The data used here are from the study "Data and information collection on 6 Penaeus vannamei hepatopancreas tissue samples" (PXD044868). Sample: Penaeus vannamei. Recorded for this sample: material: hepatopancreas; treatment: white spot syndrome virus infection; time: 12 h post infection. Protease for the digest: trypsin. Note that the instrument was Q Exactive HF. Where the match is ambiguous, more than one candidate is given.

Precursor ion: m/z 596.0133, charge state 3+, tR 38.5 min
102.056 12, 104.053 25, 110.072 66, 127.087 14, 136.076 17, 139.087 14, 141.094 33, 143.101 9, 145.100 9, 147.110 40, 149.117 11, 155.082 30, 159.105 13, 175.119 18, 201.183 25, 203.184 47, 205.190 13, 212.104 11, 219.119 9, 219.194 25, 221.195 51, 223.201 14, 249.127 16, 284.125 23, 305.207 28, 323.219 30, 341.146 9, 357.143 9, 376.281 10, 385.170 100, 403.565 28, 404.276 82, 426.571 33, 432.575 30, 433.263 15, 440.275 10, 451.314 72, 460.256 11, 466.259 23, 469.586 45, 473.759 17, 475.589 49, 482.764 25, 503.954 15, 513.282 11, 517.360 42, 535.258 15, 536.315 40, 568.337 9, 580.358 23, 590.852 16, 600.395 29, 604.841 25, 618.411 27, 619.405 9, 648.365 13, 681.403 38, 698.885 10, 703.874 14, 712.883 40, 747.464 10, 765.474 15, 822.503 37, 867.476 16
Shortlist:
* (itraq8)-VITFGPGETEK(itraq8) (0.99)
Chemical formula: C67[13C]14H132N18[15N]2O24
Explained intensity: 37%
Cleavages seen: 9 of 10
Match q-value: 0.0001
Protein: Sodium-calcium exchanger 1 isoform 1 (C7M84_012509, A0A3R7Q5S5)
Species: Penaeus vannamei
Observed mass: 1785.018 Da
Fragment assignments:
102.056 Imm-E
212.104 internal GPG
284.125 internal PGE
341.146 internal GPGE
376.281 a1
385.170 internal PGET
404.276 b1
451.314 y1
473.759 y6-H2O^2+
482.764 y6^2+
517.360 b2
580.358 y2
600.395 b3-H2O
618.411 b3
681.403 y3
747.464 b4-H2O
765.474 b4
822.503 b5
867.476 y5